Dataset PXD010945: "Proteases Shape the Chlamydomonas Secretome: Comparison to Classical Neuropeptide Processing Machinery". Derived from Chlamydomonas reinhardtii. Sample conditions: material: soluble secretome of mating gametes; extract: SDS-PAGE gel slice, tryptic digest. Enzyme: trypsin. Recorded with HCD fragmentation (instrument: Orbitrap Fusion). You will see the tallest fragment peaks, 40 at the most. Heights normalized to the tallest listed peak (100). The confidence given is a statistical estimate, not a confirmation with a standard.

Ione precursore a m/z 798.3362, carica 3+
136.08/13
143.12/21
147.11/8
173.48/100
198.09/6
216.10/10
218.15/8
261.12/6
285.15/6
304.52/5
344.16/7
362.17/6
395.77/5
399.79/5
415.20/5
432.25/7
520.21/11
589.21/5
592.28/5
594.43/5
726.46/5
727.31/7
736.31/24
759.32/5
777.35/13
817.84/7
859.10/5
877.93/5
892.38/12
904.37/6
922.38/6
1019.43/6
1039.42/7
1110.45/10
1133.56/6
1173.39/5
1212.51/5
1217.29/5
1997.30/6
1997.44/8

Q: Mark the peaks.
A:
| m/z | ion |
|---|---|
| 147.11 | y1 +K |
| 218.15 | y2 +A |
| 432.25 | y4 +DV |
| 592.28 | y5 +C[+57.0215] |
| 777.35 | y7 +GQ |
| 892.38 | y8 +D |
| 1039.42 | y9 +M[+15.9949] |
| 520.21 | y9^2+ |
| 1110.45 | y10 +A |
| 736.31 | y13^2+ +PYT |
| 817.84 | y14^2+ +Y |
| 285.15 | b3 +GIN |
| 759.32 | b7 |
| 922.38 | b8 +Y |
| 1019.43 | b9 +P |
| 727.31 | y13-H2O^2+ |
| 904.37 | b8-H2O |
| 143.12 | a2 |
| 198.09 | int NT-H2O |
| 216.10 | int NT |
| 261.12 | int YP |
| 344.16 | int PYT-H2O |
| 362.17 | int PYT |
| 136.08 | Imm-Y |

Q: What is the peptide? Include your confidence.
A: GINTEEDYPYTAM[+15.9949]DGQC[+57.0215]DVAK (99%)

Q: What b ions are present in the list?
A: b3, b7, b8 and b9.

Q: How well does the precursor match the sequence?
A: Calc. m/z 798.3351, error +1.4 ppm.

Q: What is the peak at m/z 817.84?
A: The peak at m/z 817.84 is y14^2+: the last 14 residues (YPYTAMDGQCDVAK), charge 2+.

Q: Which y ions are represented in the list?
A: y1, y2, y4, y5, y7, y8, y9, y10, y13 and y14.